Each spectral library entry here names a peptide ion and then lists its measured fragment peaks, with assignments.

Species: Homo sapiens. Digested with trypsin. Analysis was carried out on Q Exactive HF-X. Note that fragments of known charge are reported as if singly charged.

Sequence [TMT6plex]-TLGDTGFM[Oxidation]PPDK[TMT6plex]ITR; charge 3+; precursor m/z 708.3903
2124.16 216
2060.17 999
2016.14 68
1903.04 424
1885.03 86
1728.95 61 <y14-CH4SO>
1444.82 175
1416.87 281
1138.68 172 <y8-CH4SO>
1055.64 702 <y7>
1038.62 109 <y7-NH3>
1012.60 66
1004.53 81 <b8-CH4SO>
995.61 63
958.59 93 <y6>
956.58 108
921.49 214 <b7>
893.50 203 <a7>
798.42 65
774.42 361 <b6>
756.41 71 <b6-H2O>
746.51 456 <y4>
717.40 63 <b5>
699.39 67 <b5-H2O>
616.35 305 <b4>
444.30 82 <b2>
433.30 196
376.28 64
331.22 174 <b1>
303.22 69 <a1>
289.16 76
287.19 72
272.17 67
230.17 727 <cleaved tag>
176.16 61
175.12 295 <y1>
173.15 76
136.08 59
120.08 392 <imm. F>
110.07 89
Probability correct: 0.99

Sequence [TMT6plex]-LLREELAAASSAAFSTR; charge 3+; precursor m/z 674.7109
2023.13 889
1867.00 461
1865.00 238
1811.00 276
1513.86 191
1441.82 193 <b12>
1423.81 187 <b12-H2O>
1371.79 258
1352.78 280 <b11-H2O>
1283.76 180 <b10>
1196.72 224 <b9>
1125.69 306 <b8>
1097.69 123 <a8>
1054.65 302 <b7>
1039.51 173 <y11>
1026.65 152 <a7>
983.61 195 <b6>
969.49 111
964.51 139
870.53 407 <b5>
853.50 314 <b5-NH3>
842.53 288 <a5>
826.41 239 <y8>
739.38 143 <y7>
730.40 120
724.46 153 <b4-NH3>
652.34 114 <y6>
632.35 513
581.31 142 <y5>
505.32 147
376.28 475
343.26 145 <b1>
230.17 999 <cleaved tag>
175.12 462 <y1>
158.09 136 <y1-NH3>
136.08 314
120.08 496 <imm. F>
115.09 112
110.07 323
102.06 137 <imm. E>
Probability correct: 0.99

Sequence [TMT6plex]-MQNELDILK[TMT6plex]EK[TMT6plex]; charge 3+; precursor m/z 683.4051
2049.21 999
2031.19 63
1894.09 464
1891.08 513
1877.07 67
1874.06 100
1820.05 72
1740.97 40
1738.98 45
1733.95 94
1690.96 38
1689.01 60
1673.94 33
1670.98 44 <y10-NH3>
1544.90 58
1316.86 82 <y7>
1186.64 51 <b8>
1088.75 361 <y5>
1073.55 70 <b7>
976.67 56
973.61 54
960.47 314 <b6>
931.62 120
862.58 116 <y3>
732.36 130 <b4>
705.45 70
704.36 41 <a4>
603.31 56 <b3>
505.32 138 <y2>
489.27 83 <b2>
376.28 245 <y1>
361.21 156 <b1>
333.22 84 <a1>
230.17 767 <cleaved tag>
188.16 48
186.15 43
176.16 40
173.15 60
120.08 83
110.07 43
Probability correct: 0.99

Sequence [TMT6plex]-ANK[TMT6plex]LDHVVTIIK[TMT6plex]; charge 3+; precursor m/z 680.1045
2038.31 159 <prec>
1973.25 53
1881.18 153
1864.17 31
1436.87 37 <b9>
1418.86 96 <b9-H2O>
1335.82 86 <b8>
1236.75 174 <b7>
1208.76 109 <a7>
1137.68 495 <b6>
1109.69 107 <a6>
1093.69 28
1038.69 67 <y7>
1000.62 999 <b5>
980.55 36
928.64 46
901.63 39 <y6>
885.59 40 <b4>
857.60 31 <a4>
845.50 50
843.50 52
802.56 174 <y5>
772.51 50 <b3>
703.49 159 <y4>
632.33 58
602.45 76 <y3>
489.36 175 <y2>
402.26 31
376.28 276 <y1>
301.21 58 <b1>
273.21 26 <a1>
248.18 29
230.17 411 <cleaved tag>
209.14 27
176.16 28
175.12 43
173.15 34
156.12 26
136.08 38
110.07 93 <imm. H>
Probability correct: 0.99